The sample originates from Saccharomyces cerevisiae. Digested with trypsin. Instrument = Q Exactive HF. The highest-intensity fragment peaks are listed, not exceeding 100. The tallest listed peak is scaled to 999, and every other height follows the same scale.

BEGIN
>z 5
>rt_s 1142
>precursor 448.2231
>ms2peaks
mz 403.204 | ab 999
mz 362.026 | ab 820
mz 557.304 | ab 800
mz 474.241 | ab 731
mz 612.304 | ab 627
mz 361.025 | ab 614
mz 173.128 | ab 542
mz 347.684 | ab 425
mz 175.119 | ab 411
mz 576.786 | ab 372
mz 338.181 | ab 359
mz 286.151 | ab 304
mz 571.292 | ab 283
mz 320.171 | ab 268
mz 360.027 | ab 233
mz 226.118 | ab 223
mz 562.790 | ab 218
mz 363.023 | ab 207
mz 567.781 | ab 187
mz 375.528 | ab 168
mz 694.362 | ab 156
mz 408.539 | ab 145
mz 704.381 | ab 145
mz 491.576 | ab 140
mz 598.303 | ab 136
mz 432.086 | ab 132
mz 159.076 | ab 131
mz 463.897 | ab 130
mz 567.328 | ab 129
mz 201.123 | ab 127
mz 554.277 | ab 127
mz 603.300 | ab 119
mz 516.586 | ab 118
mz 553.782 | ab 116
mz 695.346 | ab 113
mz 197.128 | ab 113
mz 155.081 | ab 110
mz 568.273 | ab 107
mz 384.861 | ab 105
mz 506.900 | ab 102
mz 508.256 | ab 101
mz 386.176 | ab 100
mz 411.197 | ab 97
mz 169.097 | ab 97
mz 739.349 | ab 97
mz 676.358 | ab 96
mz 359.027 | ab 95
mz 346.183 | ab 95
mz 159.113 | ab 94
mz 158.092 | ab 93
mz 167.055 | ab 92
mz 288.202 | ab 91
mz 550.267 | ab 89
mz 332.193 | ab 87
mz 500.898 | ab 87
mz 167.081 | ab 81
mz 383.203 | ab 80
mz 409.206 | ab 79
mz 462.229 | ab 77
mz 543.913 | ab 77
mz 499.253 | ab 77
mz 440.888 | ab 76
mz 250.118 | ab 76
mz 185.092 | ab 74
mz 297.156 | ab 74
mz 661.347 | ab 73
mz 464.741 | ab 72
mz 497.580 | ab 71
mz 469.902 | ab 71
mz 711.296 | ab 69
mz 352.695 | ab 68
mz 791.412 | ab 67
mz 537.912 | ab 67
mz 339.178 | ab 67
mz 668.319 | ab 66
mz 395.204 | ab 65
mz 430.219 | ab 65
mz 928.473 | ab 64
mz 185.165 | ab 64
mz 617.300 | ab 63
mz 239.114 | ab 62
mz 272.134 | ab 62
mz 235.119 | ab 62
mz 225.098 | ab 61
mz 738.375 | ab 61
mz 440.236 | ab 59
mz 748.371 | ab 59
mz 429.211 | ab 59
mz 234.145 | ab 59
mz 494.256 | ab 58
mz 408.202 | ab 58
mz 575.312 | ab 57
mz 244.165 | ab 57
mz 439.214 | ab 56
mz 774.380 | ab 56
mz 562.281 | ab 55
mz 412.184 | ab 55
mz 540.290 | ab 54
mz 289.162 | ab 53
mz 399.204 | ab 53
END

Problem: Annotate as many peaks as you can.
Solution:
y1+ +R 175.119
y2+ +N 289.162
y3+ +G 346.183
y4+ +G 403.204
y5+ +A 474.241
y6+ +P 571.292
y6++ 286.151
y13+++ 408.202
b3+ +RPE 383.203
b5+ +LA 567.328
b6+ +H 704.381
b6++ 352.695
b7+ +S 791.412
b8+ +H 928.473
b8++ 464.741
b9++ +S 508.256
b10++ +H 576.786
b10+++ 384.861
b11++ +A 612.304
b11+++ 408.539
b12+++ +P 440.888
b13+++ +S 469.902
y1-NH3+ 158.092
y2-NH3+ 272.134
y4-NH3+ 386.176
b9-H2O++ 499.253
b10-H2O++ 567.781
b10-NH3++ 568.273
b11-H2O++ 603.300
b13-H2O++ 695.346
int(PAG) 226.118

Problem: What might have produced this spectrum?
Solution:
* RPELAHSHSHAPSTGTPAGGNR (prob. 0.99)
Probable co-eluting peptide: SIHPQANK (2+), giving b2+ 201.123, y3+ 332.193, b3+ 338.181, y5+ 557.304, y6+ 694.362, b7+ 748.371